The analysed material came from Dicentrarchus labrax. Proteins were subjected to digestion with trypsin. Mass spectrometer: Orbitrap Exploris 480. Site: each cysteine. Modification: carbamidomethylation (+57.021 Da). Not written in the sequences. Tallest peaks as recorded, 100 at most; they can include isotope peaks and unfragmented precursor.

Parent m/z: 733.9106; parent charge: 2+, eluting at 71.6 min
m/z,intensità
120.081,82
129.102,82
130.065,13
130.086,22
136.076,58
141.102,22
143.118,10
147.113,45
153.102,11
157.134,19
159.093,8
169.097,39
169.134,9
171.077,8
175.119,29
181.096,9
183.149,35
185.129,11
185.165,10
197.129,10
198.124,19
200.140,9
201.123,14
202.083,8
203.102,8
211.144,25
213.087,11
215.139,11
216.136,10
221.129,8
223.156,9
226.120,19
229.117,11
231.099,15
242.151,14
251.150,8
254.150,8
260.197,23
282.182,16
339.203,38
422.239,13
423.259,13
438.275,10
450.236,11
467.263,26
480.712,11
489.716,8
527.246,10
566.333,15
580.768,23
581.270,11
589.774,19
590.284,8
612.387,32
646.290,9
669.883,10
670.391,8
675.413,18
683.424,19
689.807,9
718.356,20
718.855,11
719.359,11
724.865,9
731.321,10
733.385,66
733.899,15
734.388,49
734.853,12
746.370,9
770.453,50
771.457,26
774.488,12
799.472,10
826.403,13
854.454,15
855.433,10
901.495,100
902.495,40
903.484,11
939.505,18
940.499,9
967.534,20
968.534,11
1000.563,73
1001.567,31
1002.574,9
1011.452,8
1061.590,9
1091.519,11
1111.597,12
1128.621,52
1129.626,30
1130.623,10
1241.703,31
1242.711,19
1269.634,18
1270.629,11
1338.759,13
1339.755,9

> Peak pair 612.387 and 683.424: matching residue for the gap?
Gap: 71.037 | Match: alanine (A) | Residue mass: 71.037

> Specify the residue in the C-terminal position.
Arginine, written R.

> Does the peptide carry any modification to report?
None to report.

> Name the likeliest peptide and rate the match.
GAPLQVMSAPNLLR
ID confidence: 0.99
Other candidates: none found

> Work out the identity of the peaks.
175.119: y1+
612.387: y5+
683.424: y6+
770.453: y7+
901.495: y8+
1000.563: y9+
1128.621: y10+
1241.703: y11+
1338.759: y12+
669.883: y12++
226.120: b3+
339.203: b4+
467.263: b5+
566.333: b6+
1111.597: y10-NH3+
450.236: b5-NH3+
198.124: a3+
282.182: internal APL
438.275: internal PLQV
771.457: y7+ iso1
902.495: y8+ iso1
1001.567: y9+ iso1
1002.574: y9+ iso2
1129.626: y10+ iso1
1130.623: y10+ iso2
1242.711: y11+ iso1
1339.755: y12+ iso1